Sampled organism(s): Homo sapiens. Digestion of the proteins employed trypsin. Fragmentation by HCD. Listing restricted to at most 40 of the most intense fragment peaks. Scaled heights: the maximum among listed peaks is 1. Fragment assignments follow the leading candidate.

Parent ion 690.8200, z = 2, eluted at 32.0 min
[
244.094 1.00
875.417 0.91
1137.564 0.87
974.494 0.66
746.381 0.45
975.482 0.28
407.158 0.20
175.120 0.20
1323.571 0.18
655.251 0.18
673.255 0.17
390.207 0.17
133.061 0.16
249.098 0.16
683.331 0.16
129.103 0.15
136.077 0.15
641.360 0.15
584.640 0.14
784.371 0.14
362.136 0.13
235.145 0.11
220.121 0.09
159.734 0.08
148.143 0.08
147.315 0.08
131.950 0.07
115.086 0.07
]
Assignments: 175.120 y1; 390.207 y3; 746.381 y6; 875.417 y7; 974.494 y8; 1137.564 y9; 244.094 b2; 407.158 b3; 136.077 Imm-Y
Interpretation: N[Deamidated]QYVEEQVSQR
Match confidence: about even, 55%
Other contenders: NQ[Deamidated]YVEEQVSQR (less likely, 35%)
Source protein: Transcription factor Dp family member 3 (TFDP3, Q5H9I0); Precursor neutral mass: 1379.625 Da